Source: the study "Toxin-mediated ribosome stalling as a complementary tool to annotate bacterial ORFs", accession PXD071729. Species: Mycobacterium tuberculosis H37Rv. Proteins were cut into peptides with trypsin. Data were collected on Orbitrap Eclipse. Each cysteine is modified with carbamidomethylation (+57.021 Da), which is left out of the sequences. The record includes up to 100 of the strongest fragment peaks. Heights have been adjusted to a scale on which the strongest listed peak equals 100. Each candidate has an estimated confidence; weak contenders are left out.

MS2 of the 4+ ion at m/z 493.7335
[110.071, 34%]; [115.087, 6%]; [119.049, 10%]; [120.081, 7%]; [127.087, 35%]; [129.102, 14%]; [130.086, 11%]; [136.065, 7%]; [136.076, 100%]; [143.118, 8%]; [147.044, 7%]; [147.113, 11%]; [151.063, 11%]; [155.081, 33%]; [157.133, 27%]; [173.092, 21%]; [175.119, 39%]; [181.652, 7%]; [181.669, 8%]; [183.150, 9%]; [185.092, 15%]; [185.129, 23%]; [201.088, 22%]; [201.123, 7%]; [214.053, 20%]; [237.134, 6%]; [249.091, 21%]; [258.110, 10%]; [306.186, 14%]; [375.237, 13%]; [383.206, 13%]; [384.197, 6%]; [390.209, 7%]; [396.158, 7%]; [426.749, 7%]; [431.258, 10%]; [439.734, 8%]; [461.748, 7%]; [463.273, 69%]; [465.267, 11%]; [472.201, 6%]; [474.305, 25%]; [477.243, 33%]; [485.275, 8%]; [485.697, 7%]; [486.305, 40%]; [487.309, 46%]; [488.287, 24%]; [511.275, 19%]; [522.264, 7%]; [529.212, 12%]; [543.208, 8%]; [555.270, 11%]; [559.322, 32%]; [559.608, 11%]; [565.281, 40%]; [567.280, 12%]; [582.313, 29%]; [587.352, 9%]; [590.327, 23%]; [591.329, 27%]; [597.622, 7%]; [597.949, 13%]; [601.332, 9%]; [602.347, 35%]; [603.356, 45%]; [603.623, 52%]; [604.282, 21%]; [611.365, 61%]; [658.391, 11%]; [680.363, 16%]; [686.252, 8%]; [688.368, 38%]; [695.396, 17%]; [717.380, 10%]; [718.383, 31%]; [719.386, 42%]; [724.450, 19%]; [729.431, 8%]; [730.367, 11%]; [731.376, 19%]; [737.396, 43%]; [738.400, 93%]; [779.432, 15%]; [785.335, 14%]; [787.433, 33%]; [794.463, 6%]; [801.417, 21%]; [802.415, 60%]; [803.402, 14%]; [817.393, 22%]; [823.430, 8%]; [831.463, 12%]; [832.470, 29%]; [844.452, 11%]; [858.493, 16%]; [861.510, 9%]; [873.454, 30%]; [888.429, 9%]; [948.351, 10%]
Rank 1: YDEREGNSCHIHVSLR
Estimated probability: 99%
Runners-up: -
Molecular formula: C81H126N28O28S; Monoisotopic mass: 1970.9017 Da; Mass error: +1.6 ppm; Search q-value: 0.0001; Organism: Mycobacterium tuberculosis; Observed mass: 1970.905 Da
Annotation: y1 = 175.12, y3 = 375.24, y4 = 474.31, y5 = 611.37, y5(2+) = 306.19, y6 = 724.45, y7 = 861.51, y7(2+) = 431.26, y8(2+) = 511.28, y13(3+) = 522.26, y14(3+) = 565.28, y15(3+) = 603.62, imm H = 110.07, imm Y = 136.08
Further peaks fit a co-eluting peptide: TM[Oxidation]FISGASR/2 at m/z 493.24, with b2 = 249.09, y4 = 390.21, b3 = 396.16, y5 = 477.24, y6 = 590.33, y7 = 737.40